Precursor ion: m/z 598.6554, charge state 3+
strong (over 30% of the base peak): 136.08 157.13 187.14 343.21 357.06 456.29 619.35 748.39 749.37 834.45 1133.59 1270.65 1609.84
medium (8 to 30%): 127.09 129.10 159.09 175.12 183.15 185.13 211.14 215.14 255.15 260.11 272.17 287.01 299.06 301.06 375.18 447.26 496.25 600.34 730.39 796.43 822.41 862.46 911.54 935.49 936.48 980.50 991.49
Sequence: ALPLEHGTNIEYLAPR
Chance of being right: 0.99
Formula: C81H128N22O24; Monoisotopic mass: 1792.9472 Da; Precursor mass error: -1.6 ppm; Cleavages seen: 9 of 15; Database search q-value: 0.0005; Neutral mass: 1792.944 Da; Order not shown by the fragments: A1-L2, P3-E5, G7-I10
Peak annotations: 136.08 Imm-Y; 157.13 a2; 175.12 y1; 183.15 int LP-CO; 185.13 b2; 211.14 int LP; 255.15 y2-NH3; 272.17 y2; 343.21 y3; 456.29 y4; 619.35 y5; 730.39 y6-H2O; 748.39 y6; 1133.59 y10; 1270.65 y11; 1609.84 y14

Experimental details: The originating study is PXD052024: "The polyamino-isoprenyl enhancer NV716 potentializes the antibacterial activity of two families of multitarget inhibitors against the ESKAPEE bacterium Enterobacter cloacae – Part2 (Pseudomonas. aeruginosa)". This sample is of Pseudomonas aeruginosa BWHPSA046 origin. Digestion: trypsin. Instrument: Q Exactive Plus. Fragments with a clear isotope pattern were recalculated as singly charged ions.